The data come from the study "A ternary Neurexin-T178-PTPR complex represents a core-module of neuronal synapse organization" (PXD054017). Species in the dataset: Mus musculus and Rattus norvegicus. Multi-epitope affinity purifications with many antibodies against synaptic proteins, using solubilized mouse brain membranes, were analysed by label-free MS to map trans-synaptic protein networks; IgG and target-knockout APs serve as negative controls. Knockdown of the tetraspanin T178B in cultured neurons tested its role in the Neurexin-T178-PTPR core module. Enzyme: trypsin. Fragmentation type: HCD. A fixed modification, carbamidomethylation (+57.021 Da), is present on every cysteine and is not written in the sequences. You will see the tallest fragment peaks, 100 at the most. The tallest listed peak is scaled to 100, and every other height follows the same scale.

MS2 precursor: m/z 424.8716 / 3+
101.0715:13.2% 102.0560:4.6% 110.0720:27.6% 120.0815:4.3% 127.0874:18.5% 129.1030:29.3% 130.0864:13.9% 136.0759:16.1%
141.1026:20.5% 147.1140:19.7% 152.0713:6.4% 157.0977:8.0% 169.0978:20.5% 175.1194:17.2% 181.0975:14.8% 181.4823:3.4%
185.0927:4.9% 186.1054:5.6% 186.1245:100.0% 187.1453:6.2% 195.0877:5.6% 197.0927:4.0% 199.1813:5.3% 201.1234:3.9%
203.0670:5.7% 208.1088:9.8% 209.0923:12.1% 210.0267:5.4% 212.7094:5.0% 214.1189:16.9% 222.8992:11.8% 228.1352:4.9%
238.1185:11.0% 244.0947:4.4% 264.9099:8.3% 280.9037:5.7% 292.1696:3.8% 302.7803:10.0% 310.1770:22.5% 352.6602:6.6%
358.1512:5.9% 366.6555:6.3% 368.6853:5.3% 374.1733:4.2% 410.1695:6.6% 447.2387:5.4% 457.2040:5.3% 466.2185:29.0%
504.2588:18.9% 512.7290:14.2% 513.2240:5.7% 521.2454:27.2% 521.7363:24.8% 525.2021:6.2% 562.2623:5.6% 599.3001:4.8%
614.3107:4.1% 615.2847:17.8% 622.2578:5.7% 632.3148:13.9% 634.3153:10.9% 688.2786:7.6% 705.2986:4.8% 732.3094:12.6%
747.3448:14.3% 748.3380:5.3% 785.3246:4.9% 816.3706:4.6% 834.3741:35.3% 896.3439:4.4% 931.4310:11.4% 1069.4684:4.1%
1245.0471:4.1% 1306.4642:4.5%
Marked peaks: 186.12 is a2 | 834.37 is y7 | 129.10 is y1-H2O | 466.22 is y8^2 | 110.07 is immonium H | 521.25 is y9-H2O^2 | 521.74 is y9-NH3^2 | 310.18 is y2 | 147.11 is y1 | 504.26 is y4 | 615.28 is y5-NH3 | 214.12 is b2 | 136.08 is immonium Y | 747.34 is y6 | 632.31 is y5 | 130.09 is y1-NH3 | 101.07 is immonium Q | 931.43 is y8 | 157.10 is PS-CO internal | 358.15 is GHY internal | 622.26 is PSDQGH internal | 203.07 is SD internal | 195.09 is GH internal | 447.24 is y3 | 185.09 is PS internal | 228.14 is VQ internal | 816.37 is y7-H2O | 244.09 is DQ internal | 374.17 is y6^2 | 197.09 is b2-NH3
Best candidate: NVQPSDQGHYK (prob. 99%)
Modifications: none; Precursor mass error: +2.8 ppm; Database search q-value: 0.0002; Residues whose order the peaks leave open: N1-V2